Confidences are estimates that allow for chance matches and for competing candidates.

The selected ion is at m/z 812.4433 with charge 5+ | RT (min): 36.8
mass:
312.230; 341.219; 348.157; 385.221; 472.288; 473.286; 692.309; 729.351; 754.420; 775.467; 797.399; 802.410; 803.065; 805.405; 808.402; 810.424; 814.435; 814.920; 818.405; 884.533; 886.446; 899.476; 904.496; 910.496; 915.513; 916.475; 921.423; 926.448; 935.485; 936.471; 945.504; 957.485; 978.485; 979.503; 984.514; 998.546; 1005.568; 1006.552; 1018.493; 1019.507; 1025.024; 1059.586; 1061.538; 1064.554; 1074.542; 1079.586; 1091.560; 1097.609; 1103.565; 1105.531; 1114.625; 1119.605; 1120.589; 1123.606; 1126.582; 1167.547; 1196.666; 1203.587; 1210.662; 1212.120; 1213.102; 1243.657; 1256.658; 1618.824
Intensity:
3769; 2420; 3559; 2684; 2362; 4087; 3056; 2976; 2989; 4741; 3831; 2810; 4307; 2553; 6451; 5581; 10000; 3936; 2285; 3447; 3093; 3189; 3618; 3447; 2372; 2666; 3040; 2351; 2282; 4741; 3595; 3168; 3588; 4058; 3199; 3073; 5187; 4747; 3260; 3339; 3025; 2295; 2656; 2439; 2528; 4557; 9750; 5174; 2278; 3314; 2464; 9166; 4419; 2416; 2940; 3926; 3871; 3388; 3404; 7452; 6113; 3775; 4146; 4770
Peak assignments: y7 = 775.467; y8 +E = 904.496; y9 +T = 1005.568; y10 +N = 1119.605; y11 +H = 1256.658; y14 +SFQ = 1618.824; y17^2 +SHL = 978.485; y19^2 +PE = 1091.560; y22^2 +PGS = 1212.120; y22^3 = 808.402; b3 +VVI = 312.230; b11 = 1097.609; b12 +V = 1196.666; y22-NH3^2 = 1203.587; b11-H2O = 1079.586; internal-VLQ = 341.219
Possible identities:
1) VVIMGAEKPATVVLQVPGSPESHLSFQHNTETSTLVVR [0.90]
Modifications: none
Elemental formula: C179H293N49O56S
Precursor mass error: +12.2 ppm
Cleavages seen: 12 of 37
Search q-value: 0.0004
Protein match: Neutral alpha-glucosidase AB (GANAB, H0V1E2)
Location: 911-948
Residues whose order the peaks leave open: V1-I3, M4-T11, V13-V16, P17-S19, P20-E21, S22-L24, S25-Q27, T32-R38

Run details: Species listed for the study: Rattus norvegicus and Cavia porcellus. Sample conditions: run type: fraction series; material: cochlea (whole tissue); health: healthy; extract: SDS-PAGE in-gel trypsin digest; fraction: gel slice 3. For digestion, trypsin was used. Instrument: Q Exactive, HCD.